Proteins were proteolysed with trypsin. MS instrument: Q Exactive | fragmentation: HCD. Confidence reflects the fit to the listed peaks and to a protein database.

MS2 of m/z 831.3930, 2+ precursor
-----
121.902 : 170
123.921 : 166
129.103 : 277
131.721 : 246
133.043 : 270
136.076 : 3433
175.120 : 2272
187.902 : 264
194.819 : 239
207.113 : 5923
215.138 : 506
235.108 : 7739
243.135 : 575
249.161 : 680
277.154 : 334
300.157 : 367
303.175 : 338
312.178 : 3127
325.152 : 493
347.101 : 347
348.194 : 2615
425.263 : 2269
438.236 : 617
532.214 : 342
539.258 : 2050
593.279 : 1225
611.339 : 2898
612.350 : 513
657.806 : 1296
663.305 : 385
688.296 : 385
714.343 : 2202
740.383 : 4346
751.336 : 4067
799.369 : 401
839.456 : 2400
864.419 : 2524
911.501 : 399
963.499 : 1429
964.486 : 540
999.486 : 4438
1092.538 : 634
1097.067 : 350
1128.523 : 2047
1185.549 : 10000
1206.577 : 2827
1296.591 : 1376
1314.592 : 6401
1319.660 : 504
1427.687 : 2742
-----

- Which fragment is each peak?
  175.120,y1
312.178,y2
425.263,y3
611.339,y4
740.383,y5
839.456,y6
999.486,y7
1128.523,y8
1185.549,y9
593.279,y9++
1314.592,y10
657.806,y10++
1427.687,y11
714.343,y11++
235.108,b2
348.194,b3
663.305,b6
1296.591,y10-H2O
207.113,a2
215.138,LE-CO internal
243.135,LE internal
249.161,YL-CO internal
277.154,YL internal
300.157,LEG internal
347.101,GEC(+57.02) internal
133.043,Imm-C(cam)
136.076,Imm-Y

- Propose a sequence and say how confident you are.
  {"AYLEGEC(+57.02)VEWLHR": "99%"}

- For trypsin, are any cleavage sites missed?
  None were missed.